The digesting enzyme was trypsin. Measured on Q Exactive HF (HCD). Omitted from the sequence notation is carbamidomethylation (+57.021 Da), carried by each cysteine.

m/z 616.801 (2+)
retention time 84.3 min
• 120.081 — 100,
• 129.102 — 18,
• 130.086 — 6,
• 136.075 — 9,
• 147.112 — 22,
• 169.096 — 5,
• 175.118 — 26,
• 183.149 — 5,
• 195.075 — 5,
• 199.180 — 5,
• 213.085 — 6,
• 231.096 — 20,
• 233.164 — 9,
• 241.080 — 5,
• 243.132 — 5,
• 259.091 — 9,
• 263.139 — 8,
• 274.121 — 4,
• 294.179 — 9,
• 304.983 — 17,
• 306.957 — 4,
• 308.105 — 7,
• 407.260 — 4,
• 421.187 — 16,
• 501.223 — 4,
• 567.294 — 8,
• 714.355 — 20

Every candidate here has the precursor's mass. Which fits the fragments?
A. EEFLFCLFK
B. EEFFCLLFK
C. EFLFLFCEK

Best fit: A

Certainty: firm, 99%
Identified fragments:
mz,ion
147.112,y1
294.179,y2
407.260,y3
567.294,y4
714.355,y5
259.091,b2
129.102,y1-18
130.086,y1-17
241.080,b2-18
501.223,b4-18
231.096,a2
274.121,internal CL
308.105,internal FC
421.187,internal LFC
120.081,F immonium